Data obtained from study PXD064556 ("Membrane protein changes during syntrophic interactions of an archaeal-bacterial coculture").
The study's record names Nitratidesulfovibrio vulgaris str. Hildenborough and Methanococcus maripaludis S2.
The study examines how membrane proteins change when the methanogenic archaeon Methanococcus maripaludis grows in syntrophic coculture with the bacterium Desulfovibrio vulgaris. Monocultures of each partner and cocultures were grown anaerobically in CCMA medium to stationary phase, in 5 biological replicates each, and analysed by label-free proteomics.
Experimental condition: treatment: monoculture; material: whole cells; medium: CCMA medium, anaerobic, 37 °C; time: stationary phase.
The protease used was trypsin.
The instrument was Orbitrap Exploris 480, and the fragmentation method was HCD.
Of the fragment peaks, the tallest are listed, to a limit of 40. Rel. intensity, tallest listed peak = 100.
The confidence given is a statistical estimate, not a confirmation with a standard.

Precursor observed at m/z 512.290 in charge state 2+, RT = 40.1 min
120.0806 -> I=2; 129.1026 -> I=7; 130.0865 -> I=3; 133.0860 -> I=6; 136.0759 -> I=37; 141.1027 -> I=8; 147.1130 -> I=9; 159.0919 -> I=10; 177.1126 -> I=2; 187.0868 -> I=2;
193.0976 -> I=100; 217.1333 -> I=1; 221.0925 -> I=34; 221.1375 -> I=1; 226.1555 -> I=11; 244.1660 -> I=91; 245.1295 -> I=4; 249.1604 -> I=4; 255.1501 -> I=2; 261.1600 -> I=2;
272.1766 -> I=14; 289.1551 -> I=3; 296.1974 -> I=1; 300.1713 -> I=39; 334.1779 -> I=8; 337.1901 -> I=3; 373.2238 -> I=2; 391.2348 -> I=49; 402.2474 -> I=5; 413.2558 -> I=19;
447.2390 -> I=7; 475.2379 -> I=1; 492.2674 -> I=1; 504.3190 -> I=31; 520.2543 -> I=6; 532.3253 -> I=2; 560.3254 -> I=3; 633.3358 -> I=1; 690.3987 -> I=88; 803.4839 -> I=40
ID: GYIWLFPK (prob. 99%)
PTMs: none
Intensity explained: 95%
Bonds covered: 6 of 7
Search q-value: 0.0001
Measured neutral mass: 1022.565 Da
Residues whose order the peaks leave open: G1-Y2
Peak identities: 147.1130 y1, 244.1660 y2, 391.2348 y3, 504.3190 y4, 690.3987 y5, 803.4839 y6, 402.2474 y6^2, 221.0925 b2, 334.1779 b3, 520.2543 b4, 633.3358 b5, 129.1026 y1-18, 130.0865 y1-17, 226.1555 y2-18, 373.2238 y3-18, 337.1901 y5-17^2, 193.0976 a2, 217.1333 FP-28 internal, 245.1295 FP internal, 261.1600 LF internal, 272.1766 IW-28 internal, 300.1713 IW internal, 413.2558 IWL internal, 447.2390 WLF internal, 560.3254 IWLF internal, 120.0806 imm F, 136.0759 imm Y, 159.0919 imm W